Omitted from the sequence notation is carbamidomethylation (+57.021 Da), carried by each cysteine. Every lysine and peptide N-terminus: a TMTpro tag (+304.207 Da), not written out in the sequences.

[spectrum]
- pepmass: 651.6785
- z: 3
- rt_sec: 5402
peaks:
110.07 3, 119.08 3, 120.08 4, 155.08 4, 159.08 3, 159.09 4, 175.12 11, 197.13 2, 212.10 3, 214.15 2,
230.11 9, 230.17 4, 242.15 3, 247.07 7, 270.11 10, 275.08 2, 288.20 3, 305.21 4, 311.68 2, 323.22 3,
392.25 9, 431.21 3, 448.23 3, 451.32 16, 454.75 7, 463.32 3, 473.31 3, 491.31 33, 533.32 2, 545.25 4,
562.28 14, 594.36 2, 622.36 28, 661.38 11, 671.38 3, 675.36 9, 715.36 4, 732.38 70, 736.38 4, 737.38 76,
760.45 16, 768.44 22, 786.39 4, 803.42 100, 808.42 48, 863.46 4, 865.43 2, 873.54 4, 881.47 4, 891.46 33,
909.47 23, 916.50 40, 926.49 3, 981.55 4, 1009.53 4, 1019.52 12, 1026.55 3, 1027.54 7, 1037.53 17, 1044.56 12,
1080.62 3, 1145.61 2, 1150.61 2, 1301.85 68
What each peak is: y1 (175.12), int(TQ-H2O) (212.10), int(QI-CO) (214.15), int(TQ) (230.11), int(QI) (242.15), int(MD) (247.07), int(NC) (275.08), y2 (288.20), whole tag (305.21), b1 (392.25), y3-NH3 (431.21), y3 (448.23), a2 (463.32), b2-H2O (473.31), b2 (491.31), y4-NH3 (545.25), y4 (562.28), a3 (594.36), b3 (622.36), y5 (675.36), y6-NH3 (715.36), y6 (732.38), b4 (737.38), y7-NH3 (786.39), y7 (803.42), b5 (808.42), a6 (881.47), b6-H2O (891.46), b6 (909.47), y8 (916.50), a7 (1009.53), b7-H2O (1019.52), y9-NH3 (1027.54), b7 (1037.53), y9 (1044.56), y10 (1145.61), b8 (1150.61)
Possible peptides:
1. SVMDATQIAGLNCLR [firm]
Modifications: only the fixed ones; Calculated monoisotopic mass: 1952.0144 Da; Explained intensity: 74%; Bonds covered: 14 of 14; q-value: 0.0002; From protein: Heat shock 70 kDa protein 4 (Hspa4, O88600); Position in protein: 155-169; Organism: Rattus norvegicus; Observed mass: 1952.014 Da; Order not shown by the fragments: none

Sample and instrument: Sample species: Rattus norvegicus. Recorded for this sample: material: hippocampus; time: young adult (8 weeks old at start); tmt mix: ethanol gavage and water gavage rats; fraction: 8. Digestion was done with trypsin. Mass spectrometer used: Q Exactive HF.